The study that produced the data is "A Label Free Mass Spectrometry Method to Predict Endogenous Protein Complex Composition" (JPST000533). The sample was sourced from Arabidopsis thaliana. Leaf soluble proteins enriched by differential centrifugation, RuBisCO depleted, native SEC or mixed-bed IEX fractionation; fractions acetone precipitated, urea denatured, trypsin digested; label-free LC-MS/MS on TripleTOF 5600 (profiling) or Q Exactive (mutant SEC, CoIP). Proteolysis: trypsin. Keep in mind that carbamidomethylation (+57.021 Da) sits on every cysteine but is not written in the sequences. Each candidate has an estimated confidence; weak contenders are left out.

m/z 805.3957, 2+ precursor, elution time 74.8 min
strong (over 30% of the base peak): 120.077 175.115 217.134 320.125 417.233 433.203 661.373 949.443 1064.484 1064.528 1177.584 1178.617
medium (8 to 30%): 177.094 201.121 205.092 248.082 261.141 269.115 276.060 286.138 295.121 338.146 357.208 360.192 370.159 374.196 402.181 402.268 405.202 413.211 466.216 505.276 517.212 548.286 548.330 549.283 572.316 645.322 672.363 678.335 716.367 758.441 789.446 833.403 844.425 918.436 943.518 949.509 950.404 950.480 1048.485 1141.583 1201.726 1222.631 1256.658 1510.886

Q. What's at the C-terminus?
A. Arginine (R).

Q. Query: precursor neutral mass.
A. Multiplying (m/z − 1.00728) by 2 gives a neutral mass of 1608.777 Da.

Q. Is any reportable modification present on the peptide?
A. The answer is no.

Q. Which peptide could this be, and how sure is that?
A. FGDILDCQIMLER
Match confidence: 99%

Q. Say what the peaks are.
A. b3 at 320.125, y8 at 1064.484, y9 at 1177.584, y7 at 949.443, b4 at 433.203, y5 at 661.373, internal GDI at 286.138, y4 at 548.286, internal CQI at 402.181

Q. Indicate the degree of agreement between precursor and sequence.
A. The calculated m/z equals 805.3893; accordingly, the error equals +8.0 ppm.

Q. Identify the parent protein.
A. Glycine-rich RNA-binding protein RZ1C (RZ1C, Q8RWN5), residues 30 to 42 (shared; other genes: 1).

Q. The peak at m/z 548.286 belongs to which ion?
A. Ion: y4. m/z: 548.286. Corresponds to the last 4 residues (MLER), charge 1+.

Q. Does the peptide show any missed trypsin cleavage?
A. There are none.